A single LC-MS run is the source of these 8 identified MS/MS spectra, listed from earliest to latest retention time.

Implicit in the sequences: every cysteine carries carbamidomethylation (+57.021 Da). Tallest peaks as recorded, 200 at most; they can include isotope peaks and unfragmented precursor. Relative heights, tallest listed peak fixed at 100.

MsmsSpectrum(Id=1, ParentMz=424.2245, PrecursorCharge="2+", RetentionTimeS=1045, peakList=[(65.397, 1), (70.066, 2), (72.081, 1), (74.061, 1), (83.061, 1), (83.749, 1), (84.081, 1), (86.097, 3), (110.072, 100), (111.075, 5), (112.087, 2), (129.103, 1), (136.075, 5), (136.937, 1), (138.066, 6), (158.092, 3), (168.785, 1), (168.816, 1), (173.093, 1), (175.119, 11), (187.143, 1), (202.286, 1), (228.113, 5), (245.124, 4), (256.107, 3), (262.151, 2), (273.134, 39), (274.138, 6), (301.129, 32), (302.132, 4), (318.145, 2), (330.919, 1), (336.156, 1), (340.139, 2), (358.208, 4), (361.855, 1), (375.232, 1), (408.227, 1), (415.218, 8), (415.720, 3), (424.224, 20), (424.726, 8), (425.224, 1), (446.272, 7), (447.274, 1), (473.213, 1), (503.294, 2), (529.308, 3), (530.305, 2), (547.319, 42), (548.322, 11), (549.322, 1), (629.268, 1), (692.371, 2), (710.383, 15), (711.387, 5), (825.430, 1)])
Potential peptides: {"HYTALSR": 0.99}
Modified residues: none
From protein: Probable glycine dehydrogenase (decarboxylating) subunit 2 (gcvPB, A0ABM5LYY3)
Position in protein: 59-65
Taxon: Bacillus atrophaeus
Matched peaks: 74.061 -> imm. T; 86.097 -> imm. L/I; 110.072 -> imm. H; 111.075 -> imm. H iso1; 112.087 -> imm. R-NH3; 136.075 -> imm. Y; 158.092 -> y(1)-NH3; 173.093 -> internal-TA; 175.119 -> y(1); 245.124 -> y(2)-NH3; 262.151 -> y(2); 273.134 -> a(2); 274.138 -> a(2) iso1; 301.129 -> b(2); 302.132 -> b(2) iso1; 318.145 -> internal-YTA-H2O; 336.156 -> internal-YTA; 358.208 -> y(3)-NH3; 375.232 -> y(3); 415.218 -> prec-H2O 2+; 415.720 -> prec-H2O 2+ iso1; 424.224 -> prec 2+; 424.726 -> prec 2+ iso1; 425.224 -> prec 2+ iso2; 446.272 -> y(4); 447.274 -> y(4) iso1; 473.213 -> b(4); 529.308 -> y(5)-H2O; 547.319 -> y(5); 548.322 -> y(5) iso1; 549.322 -> y(5) iso2; 692.371 -> y(6)-H2O; 710.383 -> y(6); 711.387 -> y(6) iso1

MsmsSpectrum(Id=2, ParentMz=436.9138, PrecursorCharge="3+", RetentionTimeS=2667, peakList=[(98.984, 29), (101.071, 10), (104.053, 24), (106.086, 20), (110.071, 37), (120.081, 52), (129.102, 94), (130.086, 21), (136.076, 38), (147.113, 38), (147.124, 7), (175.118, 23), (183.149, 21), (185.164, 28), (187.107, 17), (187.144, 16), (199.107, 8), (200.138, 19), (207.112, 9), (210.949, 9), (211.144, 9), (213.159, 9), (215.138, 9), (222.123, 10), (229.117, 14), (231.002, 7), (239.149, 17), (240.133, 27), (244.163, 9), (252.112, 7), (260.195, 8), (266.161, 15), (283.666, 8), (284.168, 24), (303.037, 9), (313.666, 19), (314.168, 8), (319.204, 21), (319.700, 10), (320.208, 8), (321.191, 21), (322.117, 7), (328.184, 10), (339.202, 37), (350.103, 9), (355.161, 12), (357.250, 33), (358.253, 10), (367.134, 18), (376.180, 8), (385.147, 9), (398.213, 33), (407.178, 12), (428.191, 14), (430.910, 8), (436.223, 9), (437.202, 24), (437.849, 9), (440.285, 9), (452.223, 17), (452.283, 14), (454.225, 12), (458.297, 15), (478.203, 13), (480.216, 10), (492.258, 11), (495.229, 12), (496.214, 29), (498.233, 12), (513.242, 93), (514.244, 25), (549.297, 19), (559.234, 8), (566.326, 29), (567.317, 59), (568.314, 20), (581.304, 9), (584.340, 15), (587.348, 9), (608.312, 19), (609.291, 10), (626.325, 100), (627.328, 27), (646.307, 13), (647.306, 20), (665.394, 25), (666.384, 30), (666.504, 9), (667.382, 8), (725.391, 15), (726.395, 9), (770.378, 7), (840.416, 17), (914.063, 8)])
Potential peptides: {"QKVLDVLDNHK": 0.99}
Modified residues: none
From protein: General stress protein (BATR1942_20825, A0ABM5M4J8)
Position in protein: 8-18
Taxon: Bacillus atrophaeus
Matched peaks: 101.071 -> a(1); 110.071 -> imm. H; 120.081 -> b(2)-H2O 2+; 129.102 -> y(1)-H2O; 130.086 -> y(1)-NH3; 147.113 -> y(1); 185.164 -> internal-VL-CO; 213.159 -> internal-VL; 229.117 -> internal-LD; 239.149 -> b(2)-H2O; 240.133 -> b(2)-NH3; 266.161 -> y(2)-H2O; 283.666 -> b(5)-H2O 2+; 284.168 -> y(2); 313.666 -> y(5) 2+; 314.168 -> y(5) 2+ iso1; 328.184 -> internal-VLD; 339.202 -> b(3)-NH3; 367.134 -> internal-DNH; 398.213 -> y(3); 430.910 -> prec-H2O 3+; 452.283 -> b(4)-NH3; 480.216 -> internal-LDNH; 495.229 -> y(4)-H2O; 496.214 -> y(4)-NH3; 513.242 -> y(4); 514.244 -> y(4) iso1; 566.326 -> b(5)-H2O; 567.317 -> b(5)-NH3; 584.340 -> b(5); 608.312 -> y(5)-H2O; 609.291 -> y(5)-NH3; 626.325 -> y(5); 627.328 -> y(5) iso1; 665.394 -> b(6)-H2O; 666.384 -> b(6)-NH3; 667.382 -> b(6)-NH3 iso1; 725.391 -> y(6); 726.395 -> y(6) iso1; 840.416 -> y(7)

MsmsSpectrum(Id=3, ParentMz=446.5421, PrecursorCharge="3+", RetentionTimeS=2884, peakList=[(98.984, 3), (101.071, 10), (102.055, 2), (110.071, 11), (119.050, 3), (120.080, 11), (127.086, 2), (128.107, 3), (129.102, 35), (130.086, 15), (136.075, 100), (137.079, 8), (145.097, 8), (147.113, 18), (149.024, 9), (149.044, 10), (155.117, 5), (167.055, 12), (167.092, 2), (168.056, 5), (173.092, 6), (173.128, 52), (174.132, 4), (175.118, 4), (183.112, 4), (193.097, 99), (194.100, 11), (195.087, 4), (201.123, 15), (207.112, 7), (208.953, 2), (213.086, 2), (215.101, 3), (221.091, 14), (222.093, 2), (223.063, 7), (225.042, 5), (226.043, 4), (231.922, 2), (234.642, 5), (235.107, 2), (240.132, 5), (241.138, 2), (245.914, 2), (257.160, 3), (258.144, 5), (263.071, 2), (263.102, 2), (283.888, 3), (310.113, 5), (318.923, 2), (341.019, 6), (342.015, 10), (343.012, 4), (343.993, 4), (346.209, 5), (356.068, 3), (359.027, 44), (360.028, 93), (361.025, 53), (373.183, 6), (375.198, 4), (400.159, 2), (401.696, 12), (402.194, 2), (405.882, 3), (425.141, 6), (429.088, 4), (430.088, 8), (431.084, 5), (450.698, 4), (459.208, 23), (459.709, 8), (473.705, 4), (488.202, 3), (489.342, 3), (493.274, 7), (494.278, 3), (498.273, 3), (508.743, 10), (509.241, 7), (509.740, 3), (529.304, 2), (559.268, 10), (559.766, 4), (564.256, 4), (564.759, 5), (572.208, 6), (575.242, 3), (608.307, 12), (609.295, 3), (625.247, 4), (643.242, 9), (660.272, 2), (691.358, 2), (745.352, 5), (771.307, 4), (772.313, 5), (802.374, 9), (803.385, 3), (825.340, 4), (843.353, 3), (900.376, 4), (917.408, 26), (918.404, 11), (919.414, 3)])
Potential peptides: {"GYTVDGHDFAQK": 0.99}
Modified residues: none
From protein: UDP-N-acetylmuramoyl-L-alanyl-D-glutamate--2,6-diaminopimelate ligase (murE, A0ABN3Z842)
Position in protein: 45-56
Taxon: Bacillus atrophaeus
Matched peaks: 101.071 -> imm. Q; 110.071 -> imm. H; 120.080 -> imm. F; 129.102 -> y(1)-H2O; 130.086 -> y(1)-NH3; 136.075 -> imm. Y; 137.079 -> imm. Y iso1; 147.113 -> y(1); 167.092 -> internal-GH-CO; 173.128 -> internal-TV-CO; 174.132 -> internal-TV-CO iso1; 183.112 -> internal-TV-H2O; 193.097 -> a(2); 194.100 -> a(2) iso1; 195.087 -> internal-GH; 201.123 -> internal-TV; 215.101 -> internal-VD; 221.091 -> b(2); 222.093 -> b(2) iso1; 235.107 -> internal-DF-CO; 257.160 -> y(2)-H2O; 258.144 -> y(2)-NH3; 263.102 -> internal-DF; 310.113 -> internal-DGH; 346.209 -> y(3); 373.183 -> y(6) 2+; 400.159 -> internal-HDF; 401.696 -> y(7) 2+; 402.194 -> y(7) 2+ iso1; 425.141 -> internal-DGHD; 450.698 -> y(8)-NH3 2+; 459.208 -> y(8) 2+; 459.709 -> y(8) 2+ iso1; 493.274 -> y(4); 494.278 -> y(4) iso1; 508.743 -> y(9) 2+; 509.241 -> y(9) 2+ iso1; 509.740 -> y(9) 2+ iso2; 559.268 -> y(10) 2+; 559.766 -> y(10) 2+ iso1; 575.242 -> b(6)-H2O; 608.307 -> y(5); 745.352 -> y(6); 802.374 -> y(7); 900.376 -> y(8)-NH3; 917.408 -> y(8); 918.404 -> y(8) iso1; 919.414 -> y(8) iso2

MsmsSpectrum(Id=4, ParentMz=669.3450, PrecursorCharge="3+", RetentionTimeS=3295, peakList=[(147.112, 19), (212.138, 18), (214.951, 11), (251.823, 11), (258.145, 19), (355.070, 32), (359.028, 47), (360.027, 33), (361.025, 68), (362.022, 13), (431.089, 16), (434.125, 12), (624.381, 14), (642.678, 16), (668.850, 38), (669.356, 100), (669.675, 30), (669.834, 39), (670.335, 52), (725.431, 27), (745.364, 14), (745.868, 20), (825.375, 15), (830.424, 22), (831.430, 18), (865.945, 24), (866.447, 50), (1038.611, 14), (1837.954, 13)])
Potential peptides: {"M[+15.9949]KANEIRDLTTAEIEQK": 0.90}
Modified residues: oxidation on M1
From protein: Large ribosomal subunit protein uL29 (rpmC, A0ABM5M3I8)
Position in protein: 1-17
Taxon: Bacillus atrophaeus
Matched peaks: 147.112 -> y(1); 212.138 -> b(2)-CH4SO; 258.145 -> y(2)-NH3; 745.364 -> b(13) 2+; 745.868 -> b(13) 2+ iso1; 830.424 -> y(14) 2+; 865.945 -> y(15) 2+

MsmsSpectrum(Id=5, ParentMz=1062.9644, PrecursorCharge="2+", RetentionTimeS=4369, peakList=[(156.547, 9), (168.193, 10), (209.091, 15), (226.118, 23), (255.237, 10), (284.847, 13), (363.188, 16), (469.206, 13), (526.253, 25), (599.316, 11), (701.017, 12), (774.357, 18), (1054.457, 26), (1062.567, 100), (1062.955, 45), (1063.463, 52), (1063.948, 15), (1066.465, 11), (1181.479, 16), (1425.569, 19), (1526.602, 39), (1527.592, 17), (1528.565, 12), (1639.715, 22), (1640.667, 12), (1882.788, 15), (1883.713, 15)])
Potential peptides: {"NKNELTDEDYETFYSEK": 0.99}
Modified residues: none
From protein: Chaperone protein HtpG (htpG, A0ABN3ZK14)
Position in protein: 242-258
Taxon: Bacillus atrophaeus
Matched peaks: 226.118 -> b(2)-NH3; 363.188 -> y(3); 469.206 -> b(4)-NH3; 526.253 -> y(4); 599.316 -> b(5); 774.357 -> y(6); 1054.457 -> prec-NH3 2+; 1066.465 -> y(8); 1181.479 -> y(9); 1425.569 -> y(11); 1526.602 -> y(12); 1639.715 -> y(13); 1882.788 -> y(15)

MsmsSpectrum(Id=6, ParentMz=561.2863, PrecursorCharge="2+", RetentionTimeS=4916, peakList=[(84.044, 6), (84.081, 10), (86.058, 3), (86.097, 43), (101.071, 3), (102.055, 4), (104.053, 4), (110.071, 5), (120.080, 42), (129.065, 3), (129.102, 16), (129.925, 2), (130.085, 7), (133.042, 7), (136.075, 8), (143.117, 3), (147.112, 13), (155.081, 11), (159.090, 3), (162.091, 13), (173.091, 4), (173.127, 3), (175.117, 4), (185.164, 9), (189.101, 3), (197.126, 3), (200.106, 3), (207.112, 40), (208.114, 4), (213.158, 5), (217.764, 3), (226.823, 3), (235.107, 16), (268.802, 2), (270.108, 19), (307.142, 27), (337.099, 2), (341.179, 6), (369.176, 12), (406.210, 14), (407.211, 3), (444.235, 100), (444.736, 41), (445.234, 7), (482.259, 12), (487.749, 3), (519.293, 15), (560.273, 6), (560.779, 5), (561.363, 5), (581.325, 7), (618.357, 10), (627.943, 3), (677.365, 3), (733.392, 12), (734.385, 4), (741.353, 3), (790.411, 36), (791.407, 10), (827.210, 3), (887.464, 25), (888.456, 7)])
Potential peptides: {"FSPGDVLVCK": 0.99}
Modified residues: only the fixed ones
From protein: Phosphotransferase (BATR1942_15470, A0ABN3ZG24)
Position in protein: 755-764
Taxon: Bacillus atrophaeus
Matched peaks: 84.081 -> imm. K-NH3; 86.097 -> imm. L/I; 120.080 -> imm. F; 129.102 -> y(1)-H2O; 130.085 -> y(1)-NH3; 133.042 -> imm. C(cam); 147.112 -> y(1); 155.081 -> internal-PG; 185.164 -> internal-VL-CO; 207.112 -> a(2); 208.114 -> a(2) iso1; 213.158 -> internal-VL; 235.107 -> b(2); 270.108 -> internal-PGD; 307.142 -> y(2); 369.176 -> internal-PGDV; 406.210 -> y(3); 407.211 -> y(3) iso1; 444.235 -> y(8) 2+; 444.736 -> y(8) 2+ iso1; 445.234 -> y(8) 2+ iso2; 482.259 -> internal-PGDVL; 487.749 -> y(9) 2+; 519.293 -> y(4); 581.325 -> internal-PGDVLV; 618.357 -> y(5); 733.392 -> y(6); 790.411 -> y(7); 791.407 -> y(7) iso1; 887.464 -> y(8)

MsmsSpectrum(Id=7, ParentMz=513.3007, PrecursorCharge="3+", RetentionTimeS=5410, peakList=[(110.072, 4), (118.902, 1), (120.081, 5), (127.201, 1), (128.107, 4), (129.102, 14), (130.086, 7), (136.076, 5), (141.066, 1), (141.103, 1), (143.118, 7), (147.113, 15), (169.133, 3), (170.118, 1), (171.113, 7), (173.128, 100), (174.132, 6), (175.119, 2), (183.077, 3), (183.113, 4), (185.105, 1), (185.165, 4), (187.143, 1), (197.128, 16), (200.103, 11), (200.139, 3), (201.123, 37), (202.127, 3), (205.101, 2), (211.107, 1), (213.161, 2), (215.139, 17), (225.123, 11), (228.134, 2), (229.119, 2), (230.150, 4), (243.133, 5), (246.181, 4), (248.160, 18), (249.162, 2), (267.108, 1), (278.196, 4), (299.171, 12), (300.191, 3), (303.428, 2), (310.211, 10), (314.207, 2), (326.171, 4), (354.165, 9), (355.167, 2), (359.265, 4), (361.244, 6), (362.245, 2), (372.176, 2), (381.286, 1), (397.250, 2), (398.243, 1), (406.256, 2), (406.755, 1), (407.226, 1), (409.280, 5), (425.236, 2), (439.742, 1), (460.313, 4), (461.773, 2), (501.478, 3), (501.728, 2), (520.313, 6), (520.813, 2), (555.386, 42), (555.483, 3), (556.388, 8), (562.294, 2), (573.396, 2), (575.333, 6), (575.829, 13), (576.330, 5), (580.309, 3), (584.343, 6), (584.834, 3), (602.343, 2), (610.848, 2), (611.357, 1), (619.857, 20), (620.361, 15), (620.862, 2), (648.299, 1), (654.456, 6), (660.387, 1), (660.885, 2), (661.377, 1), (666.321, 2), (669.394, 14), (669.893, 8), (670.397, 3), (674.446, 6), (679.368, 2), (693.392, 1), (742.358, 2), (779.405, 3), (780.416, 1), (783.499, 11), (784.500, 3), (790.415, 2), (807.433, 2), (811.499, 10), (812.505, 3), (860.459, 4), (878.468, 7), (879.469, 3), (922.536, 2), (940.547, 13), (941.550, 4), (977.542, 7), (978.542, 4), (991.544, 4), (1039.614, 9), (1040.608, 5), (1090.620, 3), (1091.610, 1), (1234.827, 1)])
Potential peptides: {"SLVAQVEHTIVITK": 0.90}
Modified residues: none
From protein: Methionine aminopeptidase (map, A0ABN3Z8L6)
Position in protein: 227-240
Taxon: Bacillus atrophaeus
Matched peaks: 110.072 -> imm. H; 129.102 -> y(1)-H2O; 130.086 -> y(1)-NH3; 143.118 -> internal-VA-CO; 147.113 -> y(1); 171.113 -> internal-VA; 173.128 -> a(2); 174.132 -> a(2) iso1; 183.113 -> b(2)-H2O; 185.165 -> internal-LV-CO; 187.143 -> internal-TI-CO; 197.128 -> internal-TI-H2O; 200.103 -> internal-AQ; 200.139 -> internal-QV-CO; 201.123 -> b(2); 202.127 -> b(2) iso1; 211.107 -> internal-VE-H2O; 213.161 -> internal-LV; 215.139 -> internal-TI; 228.134 -> internal-QV; 229.119 -> internal-VE; 230.150 -> y(2)-H2O; 248.160 -> y(2); 249.162 -> y(2) iso1; 267.108 -> internal-EH; 278.196 -> y(5)-H2O 2+; 299.171 -> internal-VAQ; 300.191 -> b(3); 314.207 -> internal-TIV; 361.244 -> y(3); 362.245 -> y(3) iso1; 397.250 -> y(7)-H2O 2+; 406.256 -> y(7) 2+; 406.755 -> y(7) 2+ iso1; 460.313 -> y(4); 461.773 -> y(8)-H2O 2+; 520.313 -> y(9) 2+; 520.813 -> y(9) 2+ iso1; 555.386 -> y(5)-H2O; 556.388 -> y(5)-H2O iso1; 573.396 -> y(5); 575.333 -> y(10)-H2O 2+; 575.829 -> y(10)-NH3 2+; 576.330 -> y(10)-NH3 2+ iso1; 584.343 -> y(10) 2+; 610.848 -> y(11)-H2O 2+; 619.857 -> y(11) 2+; 620.361 -> y(11) 2+ iso1; 620.862 -> y(11) 2+ iso2; 660.387 -> y(12)-H2O 2+; 660.885 -> y(12)-NH3 2+; 669.394 -> y(12) 2+; 669.893 -> y(12) 2+ iso1; 670.397 -> y(12) 2+ iso2; 674.446 -> y(6); 811.499 -> y(7); 812.505 -> y(7) iso1; 922.536 -> y(8)-H2O; 940.547 -> y(8); 941.550 -> y(8) iso1; 1039.614 -> y(9)

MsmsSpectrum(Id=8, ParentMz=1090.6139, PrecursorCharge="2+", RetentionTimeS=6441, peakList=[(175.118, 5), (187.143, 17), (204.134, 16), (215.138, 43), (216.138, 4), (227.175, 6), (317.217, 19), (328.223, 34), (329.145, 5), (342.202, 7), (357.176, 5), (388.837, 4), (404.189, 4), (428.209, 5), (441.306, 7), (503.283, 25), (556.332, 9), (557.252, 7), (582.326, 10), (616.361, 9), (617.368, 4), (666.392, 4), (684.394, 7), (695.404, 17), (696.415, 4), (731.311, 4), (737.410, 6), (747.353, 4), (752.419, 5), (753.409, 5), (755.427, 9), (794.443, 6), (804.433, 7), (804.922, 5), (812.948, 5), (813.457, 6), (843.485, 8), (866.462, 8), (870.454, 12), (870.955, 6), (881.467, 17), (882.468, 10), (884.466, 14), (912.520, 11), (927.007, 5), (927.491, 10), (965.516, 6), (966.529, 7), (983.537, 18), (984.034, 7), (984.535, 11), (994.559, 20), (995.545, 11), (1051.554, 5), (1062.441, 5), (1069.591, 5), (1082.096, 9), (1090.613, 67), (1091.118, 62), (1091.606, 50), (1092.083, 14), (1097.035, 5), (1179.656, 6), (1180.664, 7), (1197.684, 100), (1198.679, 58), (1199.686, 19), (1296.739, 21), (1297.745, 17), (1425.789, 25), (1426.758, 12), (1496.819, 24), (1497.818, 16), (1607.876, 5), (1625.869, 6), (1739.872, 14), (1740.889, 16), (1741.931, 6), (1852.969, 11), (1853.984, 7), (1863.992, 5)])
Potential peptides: {"TLILDQAEVPKENLLGEIGK": 0.99}
Modified residues: none
From protein: FAD dependent acyl-CoA dehydrogenase (BATR1942_14330, A0ABN3ZFG1)
Position in protein: 234-253
Taxon: Bacillus atrophaeus
Matched peaks: 187.143 -> a(2); 204.134 -> y(2); 215.138 -> b(2); 227.175 -> internal-LI; 317.217 -> y(3); 328.223 -> b(3); 329.145 -> internal-QAE; 342.202 -> internal-ILD; 357.176 -> internal-LDQ; 428.209 -> internal-LDQA; 441.306 -> b(4); 503.283 -> y(5); 556.332 -> b(5); 582.326 -> internal-PKENL; 616.361 -> y(6); 617.368 -> y(6) iso1; 666.392 -> b(6)-H2O; 684.394 -> b(6); 695.404 -> internal-PKENLL; 737.410 -> b(7)-H2O; 755.427 -> b(7); 804.433 -> y(15)-NH3 2+; 812.948 -> y(15) 2+; 813.457 -> y(15) 2+ iso1; 843.485 -> y(8); 866.462 -> b(8)-H2O; 870.454 -> y(16) 2+; 870.955 -> y(16) 2+ iso1; 884.466 -> b(8); 927.007 -> y(17) 2+; 965.516 -> b(9)-H2O; 966.529 -> b(9)-NH3; 983.537 -> b(9); 984.535 -> b(9) iso1; 1082.096 -> prec-NH3 2+; 1090.613 -> prec 2+; 1091.118 -> prec 2+ iso1; 1179.656 -> y(11)-H2O; 1180.664 -> y(11)-NH3; 1197.684 -> y(11); 1198.679 -> y(11) iso1; 1199.686 -> y(11) iso2; 1296.739 -> y(12); 1297.745 -> y(12) iso1; 1425.789 -> y(13); 1496.819 -> y(14); 1497.818 -> y(14) iso1; 1607.876 -> y(15)-NH3; 1852.969 -> y(17); 1853.984 -> y(17) iso1; 1863.992 -> b(17)

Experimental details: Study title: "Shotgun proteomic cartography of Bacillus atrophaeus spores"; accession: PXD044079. The analysed material came from Bacillus atrophaeus ATCC 9372. The peptides come from proteins digested with trypsin. Source instrument: Q Exactive HF.